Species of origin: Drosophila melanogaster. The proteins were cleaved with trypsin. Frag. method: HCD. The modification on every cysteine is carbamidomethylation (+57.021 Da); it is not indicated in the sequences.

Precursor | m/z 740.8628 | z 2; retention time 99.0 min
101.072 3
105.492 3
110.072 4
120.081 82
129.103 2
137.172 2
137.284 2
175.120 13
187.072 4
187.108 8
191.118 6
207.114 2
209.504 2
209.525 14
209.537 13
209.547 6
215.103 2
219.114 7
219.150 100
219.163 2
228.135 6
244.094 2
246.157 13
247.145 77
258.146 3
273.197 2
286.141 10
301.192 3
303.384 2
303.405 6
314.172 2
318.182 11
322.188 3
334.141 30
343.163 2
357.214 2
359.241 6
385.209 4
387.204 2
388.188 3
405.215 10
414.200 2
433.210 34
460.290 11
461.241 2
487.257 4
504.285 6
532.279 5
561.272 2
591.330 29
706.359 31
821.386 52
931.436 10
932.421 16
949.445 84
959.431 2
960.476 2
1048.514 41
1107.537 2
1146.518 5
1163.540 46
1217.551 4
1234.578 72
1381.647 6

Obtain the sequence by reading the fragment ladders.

Precursor: m/z 740.8628; charge: 2+; neutral mass: 1479.711 Da.

y-ion series, C-terminus onward, starting at 19.018 (water plus a proton):
y1 175.120: +156.102 = R
y2 246.157: +71.037 = A
y3 359.241: +113.084 = L/I
y4 460.290: +101.049 = T
y5 591.330: +131.040 = M
y6 706.359: +115.029 = D
y7 821.386: +115.027 = D
y8 949.445: +128.059 = Q
y9 1048.514: +99.069 = V
y10 1163.540: +115.026 = D
y11 1234.578: +71.038 = A
y12 1381.647: +147.069 = F
Whole peptide (MH+) minus the last y ion: 99.07 = V

b series | from N-terminus | start H+ (1.007):
b2 247.145: +246.138 = a gap that could be F + V
b3 318.182: +71.037 = A
b4 433.210: +115.028 = D
b5 532.279: +99.069 = V

The peptide VFADVQDDMTIAR is the match, with a theoretical mass of 1479.703 Da. These steps cannot tell L from I.

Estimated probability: 99%
Annotated peaks: 101.072 = immonium Q; 120.081 = immonium F; 175.120 = y(1); 187.072 = internal-AD; 187.108 = internal-DV-CO; 191.118 = internal-FA-CO; 215.103 = internal-DV; 219.114 = internal-FA; 219.150 = a(2); 228.135 = internal-VQ; 244.094 = internal-QD; 246.157 = y(2); 247.145 = b(2); 286.141 = internal-ADV; 318.182 = b(3); 334.141 = internal-FAD; 343.163 = internal-DVQ; 359.241 = y(3); 405.215 = a(4); 414.200 = internal-ADVQ; 433.210 = b(4); 460.290 = y(4); 504.285 = a(5); 532.279 = b(5); 591.330 = y(5); 706.359 = y(6); 821.386 = y(7); 931.436 = y(8)-H2O; 932.421 = y(8)-NH3; 949.445 = y(8); 1048.514 = y(9); 1146.518 = y(10)-NH3; 1163.540 = y(10); 1217.551 = b(11)-H2O; 1234.578 = y(11); 1381.647 = y(12)